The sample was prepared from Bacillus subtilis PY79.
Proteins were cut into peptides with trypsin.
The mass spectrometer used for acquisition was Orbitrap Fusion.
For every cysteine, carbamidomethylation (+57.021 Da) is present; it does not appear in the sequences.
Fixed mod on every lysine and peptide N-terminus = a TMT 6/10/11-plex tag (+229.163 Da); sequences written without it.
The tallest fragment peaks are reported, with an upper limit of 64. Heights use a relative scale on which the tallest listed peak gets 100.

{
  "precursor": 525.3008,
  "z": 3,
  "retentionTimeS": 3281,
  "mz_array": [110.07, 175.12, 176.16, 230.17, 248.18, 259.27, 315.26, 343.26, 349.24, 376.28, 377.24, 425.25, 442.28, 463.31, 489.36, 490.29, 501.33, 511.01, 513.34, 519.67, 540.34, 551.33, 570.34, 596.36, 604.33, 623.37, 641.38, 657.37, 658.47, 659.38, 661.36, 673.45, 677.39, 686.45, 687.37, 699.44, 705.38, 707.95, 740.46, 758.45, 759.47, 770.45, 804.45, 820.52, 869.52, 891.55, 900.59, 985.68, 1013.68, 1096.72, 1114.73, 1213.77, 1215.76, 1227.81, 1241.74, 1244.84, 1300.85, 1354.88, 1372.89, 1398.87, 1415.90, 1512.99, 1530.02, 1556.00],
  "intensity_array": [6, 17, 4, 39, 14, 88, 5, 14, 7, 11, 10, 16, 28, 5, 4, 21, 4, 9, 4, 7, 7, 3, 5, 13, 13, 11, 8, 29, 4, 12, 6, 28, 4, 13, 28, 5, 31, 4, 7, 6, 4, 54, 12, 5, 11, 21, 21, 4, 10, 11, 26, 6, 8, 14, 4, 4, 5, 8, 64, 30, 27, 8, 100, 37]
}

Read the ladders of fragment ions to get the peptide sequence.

The precursor, m/z 525.3008 with charge state 3+, has neutral mass 1572.881 Da.

y ladder, read from the C-terminal end, beginning with water plus a proton (19.018):
y1 175.12: +156.10 = R
y? 442.28: +267.16 = a stretch of undetermined residues
y? 570.34: +128.06 = Q
y? 657.37: +87.03 = S
y? 770.45: +113.08 = L/I
y? 869.52: +99.07 = V
Last y ion to MH+: 704.37 = a stretch of undetermined residues

b ions read from the N-terminal end; the starting point is a proton (1.007):
b1 343.26: +342.25 = L/I with the terminal +229.16
b2 490.29: +147.03 = M(+15.99)
b3 604.33: +114.04 = N
b4 705.38: +101.05 = T
b5 804.45: +99.07 = V

Result: LM(+15.99)NTVLSQ[267.16 Da]R, incomplete where a mass is shown. I and L are not distinguished.

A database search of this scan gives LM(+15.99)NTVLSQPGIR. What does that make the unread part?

267.16: PGI, 267.158 by calculation
The peptide's calculated mass is 1572.886 Da.

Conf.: secure
Fragment matches:
175.12	y1
442.28	y4
570.34	y5
657.37	y6
770.45	y7
869.52	y8
343.26	b1
490.29	b2
604.33	b3
705.38	b4
804.45	b5
425.25	y4-NH3
540.34	b3-CH4SO
641.38	b4-CH4SO
687.37	b4-H2O
740.46	b5-CH4SO
315.26	a1
677.39	a4
230.17	tag ion